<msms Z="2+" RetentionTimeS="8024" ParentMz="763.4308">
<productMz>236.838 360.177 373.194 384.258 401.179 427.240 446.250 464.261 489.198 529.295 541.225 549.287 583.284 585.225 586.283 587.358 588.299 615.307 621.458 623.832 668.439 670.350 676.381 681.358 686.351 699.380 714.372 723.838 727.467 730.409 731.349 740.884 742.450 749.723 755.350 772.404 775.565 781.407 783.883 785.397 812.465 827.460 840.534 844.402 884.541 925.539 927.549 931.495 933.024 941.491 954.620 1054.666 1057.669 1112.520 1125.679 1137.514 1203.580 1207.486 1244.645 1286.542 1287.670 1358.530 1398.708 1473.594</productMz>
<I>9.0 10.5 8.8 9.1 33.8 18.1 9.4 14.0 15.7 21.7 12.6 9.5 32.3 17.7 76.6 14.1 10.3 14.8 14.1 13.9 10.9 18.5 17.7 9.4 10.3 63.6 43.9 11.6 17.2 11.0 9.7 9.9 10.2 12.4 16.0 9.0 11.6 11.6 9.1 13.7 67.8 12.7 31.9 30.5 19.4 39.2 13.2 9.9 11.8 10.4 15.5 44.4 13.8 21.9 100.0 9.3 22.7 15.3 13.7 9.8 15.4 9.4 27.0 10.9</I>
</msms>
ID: DWVSLLILGPQER, probability 90%
PTMs: none
Molecular formula: C70H112N18O20
Monoisotopic mass: 1524.8300 Da
Precursor mass error: +11.1 ppm
Bonds covered: 5 of 12
From protein: V-set and immunoglobulin domain-containing protein 10-like (VSIG10L, Q86VR7)
Residues: 719-731
Species: Homo sapiens
Neutral mass: 1524.847 Da
Order not shown by the fragments: D1-V3, S4-L5, G9-R13
Matched peaks:
a3: 373.194
b3: 401.179
b5-H2O: 583.284
y5: 586.283
y6-H2O: 681.358
y6: 699.380
b6: 714.372
y7: 812.465
b7: 827.460
y8: 925.539
y10: 1125.679

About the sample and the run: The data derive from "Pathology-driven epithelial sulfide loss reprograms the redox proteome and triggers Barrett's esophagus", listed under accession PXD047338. The sample analysed here came from Homo sapiens. Conditions of this sample: material: esophageal biopsy. Protein cleavage by trypsin. Run on timsTOF Pro 2.